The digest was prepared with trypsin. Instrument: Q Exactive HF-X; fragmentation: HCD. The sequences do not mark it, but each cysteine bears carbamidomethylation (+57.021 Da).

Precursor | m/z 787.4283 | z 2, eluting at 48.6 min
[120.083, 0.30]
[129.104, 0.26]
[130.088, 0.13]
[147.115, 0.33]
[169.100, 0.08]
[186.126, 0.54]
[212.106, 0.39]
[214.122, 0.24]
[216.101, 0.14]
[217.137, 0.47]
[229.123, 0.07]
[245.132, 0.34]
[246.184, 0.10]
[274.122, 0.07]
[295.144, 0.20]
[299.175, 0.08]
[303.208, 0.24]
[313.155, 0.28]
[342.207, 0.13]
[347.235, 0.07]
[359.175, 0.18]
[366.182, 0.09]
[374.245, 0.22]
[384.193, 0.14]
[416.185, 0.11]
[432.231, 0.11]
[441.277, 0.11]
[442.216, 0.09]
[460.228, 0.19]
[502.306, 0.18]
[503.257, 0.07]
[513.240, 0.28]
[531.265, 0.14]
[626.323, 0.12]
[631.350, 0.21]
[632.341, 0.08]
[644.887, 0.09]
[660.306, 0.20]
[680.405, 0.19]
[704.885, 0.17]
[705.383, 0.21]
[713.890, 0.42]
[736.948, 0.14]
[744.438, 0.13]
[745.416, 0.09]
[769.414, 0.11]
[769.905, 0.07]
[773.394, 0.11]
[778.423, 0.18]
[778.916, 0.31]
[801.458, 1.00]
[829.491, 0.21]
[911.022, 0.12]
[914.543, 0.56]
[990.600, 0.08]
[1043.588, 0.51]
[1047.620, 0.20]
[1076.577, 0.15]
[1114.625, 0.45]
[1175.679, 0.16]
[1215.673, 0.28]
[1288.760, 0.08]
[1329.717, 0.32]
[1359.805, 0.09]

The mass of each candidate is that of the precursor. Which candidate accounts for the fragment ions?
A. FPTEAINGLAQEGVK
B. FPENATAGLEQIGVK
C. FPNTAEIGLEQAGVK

Final answer: C, FPNTAEIGLEQAGVK. Series b and y, matched ions: 10 for A, 8 for B and 20 for C.

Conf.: confident, 99%
Peak labels: 147.115 = y1, 246.184 = y2, 303.208 = y3, 374.245 = y4, 502.306 = y5, 631.350 = y6, 744.438 = y7, 801.458 = y8, 914.543 = y9, 1043.588 = y10, 1114.625 = y11, 1215.673 = y12, 1329.717 = y13, 713.890 = y14 2+, 245.132 = b2, 359.175 = b3, 460.228 = b4, 531.265 = b5, 660.306 = b6, 773.394 = b7, 129.104 = y1-H2O, 130.088 = y1-NH3, 704.885 = y14-H2O 2+, 705.383 = y14-NH3 2+, 442.216 = b4-H2O, 217.137 = a2, 432.231 = a4, 778.423 = p-H2O 2+, 778.916 = p-NH3 2+, 212.106 = int(PN), 216.101 = int(NT), 295.144 = int(PNT-H2O), 313.155 = int(PNT), 384.193 = int(PNTA), 416.185 = int(NTAE), 513.240 = int(PNTAE), 626.323 = int(PNTAEI), 120.083 = immonium F